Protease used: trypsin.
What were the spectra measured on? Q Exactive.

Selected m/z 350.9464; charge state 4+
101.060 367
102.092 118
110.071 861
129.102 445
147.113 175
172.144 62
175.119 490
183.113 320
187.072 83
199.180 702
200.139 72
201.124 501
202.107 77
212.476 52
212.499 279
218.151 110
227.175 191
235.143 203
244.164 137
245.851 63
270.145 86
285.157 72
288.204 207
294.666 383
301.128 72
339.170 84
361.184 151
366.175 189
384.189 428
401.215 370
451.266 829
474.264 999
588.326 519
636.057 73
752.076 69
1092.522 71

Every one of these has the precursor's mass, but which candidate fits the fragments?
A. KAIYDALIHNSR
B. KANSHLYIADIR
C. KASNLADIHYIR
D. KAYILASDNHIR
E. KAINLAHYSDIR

Candidate C.

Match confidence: near certain, 99%
Fragment assignments: 110.07 -> immonium H; 451.27 -> y3; 588.33 -> y4; 175.12 -> y1; 384.19 -> b4-NH3; 294.67 -> y4++; 401.22 -> b4; 183.11 -> b2-NH3; 288.20 -> y2; 366.18 -> internal-DIH; 270.15 -> b3-NH3; 187.07 -> internal-AD; 301.13 -> internal-HY; 200.14 -> b2; 172.14 -> a2